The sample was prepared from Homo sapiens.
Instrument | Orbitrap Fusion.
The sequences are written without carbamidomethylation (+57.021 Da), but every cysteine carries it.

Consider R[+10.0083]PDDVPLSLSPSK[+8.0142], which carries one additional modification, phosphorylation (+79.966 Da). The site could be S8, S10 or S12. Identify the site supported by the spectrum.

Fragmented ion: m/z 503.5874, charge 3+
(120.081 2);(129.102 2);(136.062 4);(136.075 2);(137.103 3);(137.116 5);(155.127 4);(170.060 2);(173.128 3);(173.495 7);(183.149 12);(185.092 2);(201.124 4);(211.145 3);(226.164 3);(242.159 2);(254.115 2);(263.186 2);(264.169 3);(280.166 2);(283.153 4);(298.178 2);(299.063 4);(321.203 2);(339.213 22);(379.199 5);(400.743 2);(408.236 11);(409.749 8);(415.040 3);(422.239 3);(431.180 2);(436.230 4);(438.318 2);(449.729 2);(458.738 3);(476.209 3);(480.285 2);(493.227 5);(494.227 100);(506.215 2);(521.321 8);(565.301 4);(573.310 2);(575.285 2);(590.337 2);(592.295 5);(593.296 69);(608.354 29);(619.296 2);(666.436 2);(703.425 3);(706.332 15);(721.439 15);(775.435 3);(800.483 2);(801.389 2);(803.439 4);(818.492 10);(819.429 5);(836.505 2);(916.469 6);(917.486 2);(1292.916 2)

Ion evidence (y4 at 506.215 and y5 at 619.296) fits S10, not S8. Checked against y2 at 242.159 and y3 at 339.213: S10 fits, no fit for S12. It is on S10, making the peptide R[+10.0083]PDDVPLSLS[+79.9663]PSK[+8.0142].

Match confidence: 0.99
Fragment ions: y1-H2O at 137.116 | y1 at 155.127 | int(LS-CO) at 173.128 | int(PL-CO) at 183.149 | int(PS) at 185.092 | int(LS) at 201.124 | int(PL) at 211.145 | y2 at 242.159 | b2 at 264.169 | int(PLS-H2O) at 280.166 | int(PLS) at 298.178 | y3-H2O at 321.203 | y3 at 339.213 | b3 at 379.199 | y4-H3PO4 at 408.236 | y8-H3PO4++ at 409.749 | y8-H2O++ at 449.729 | y8++ at 458.738 | b4-H2O at 476.209 | b4 at 494.227 | y4 at 506.215 | y5-H3PO4 at 521.321 | a5 at 565.301 | b5-H2O at 575.285 | b5 at 593.296 | y6-H3PO4 at 608.354 | y5 at 619.296 | y6 at 706.332 | y7-H3PO4 at 721.439 | a7 at 775.435 | y7-H2O at 801.389 | b7 at 803.439 | y8-H3PO4 at 818.492 | y7 at 819.429 | y8 at 916.469 | y8 iso1 at 917.486